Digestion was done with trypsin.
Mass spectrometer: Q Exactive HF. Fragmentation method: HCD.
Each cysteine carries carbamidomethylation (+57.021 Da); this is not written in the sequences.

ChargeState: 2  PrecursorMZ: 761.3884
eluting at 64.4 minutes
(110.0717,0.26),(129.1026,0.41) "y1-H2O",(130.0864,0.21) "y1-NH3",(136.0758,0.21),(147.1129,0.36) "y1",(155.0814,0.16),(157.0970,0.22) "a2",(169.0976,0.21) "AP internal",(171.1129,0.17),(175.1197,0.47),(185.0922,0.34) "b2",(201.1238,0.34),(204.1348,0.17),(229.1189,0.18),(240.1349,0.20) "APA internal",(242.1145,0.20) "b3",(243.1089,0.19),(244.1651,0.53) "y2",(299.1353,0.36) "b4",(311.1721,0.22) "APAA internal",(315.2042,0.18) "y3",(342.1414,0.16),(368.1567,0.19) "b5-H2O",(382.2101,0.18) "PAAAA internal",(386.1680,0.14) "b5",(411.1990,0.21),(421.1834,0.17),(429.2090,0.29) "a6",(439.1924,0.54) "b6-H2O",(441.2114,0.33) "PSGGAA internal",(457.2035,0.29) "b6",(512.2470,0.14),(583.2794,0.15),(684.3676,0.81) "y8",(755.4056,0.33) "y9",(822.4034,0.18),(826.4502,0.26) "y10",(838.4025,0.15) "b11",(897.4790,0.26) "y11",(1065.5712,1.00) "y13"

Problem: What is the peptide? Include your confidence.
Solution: PSGGSAPAAAAPSGGAAPK
Confidence: firm
Runners-up: none in contention

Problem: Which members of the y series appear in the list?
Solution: y1, y2, y3, y8, y9, y10, y11 and y13.

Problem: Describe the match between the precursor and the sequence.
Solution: The computed m/z is 761.3864; the error is therefore +2.6 ppm.

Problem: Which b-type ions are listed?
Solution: b2, b3, b4, b5, b6 and b11.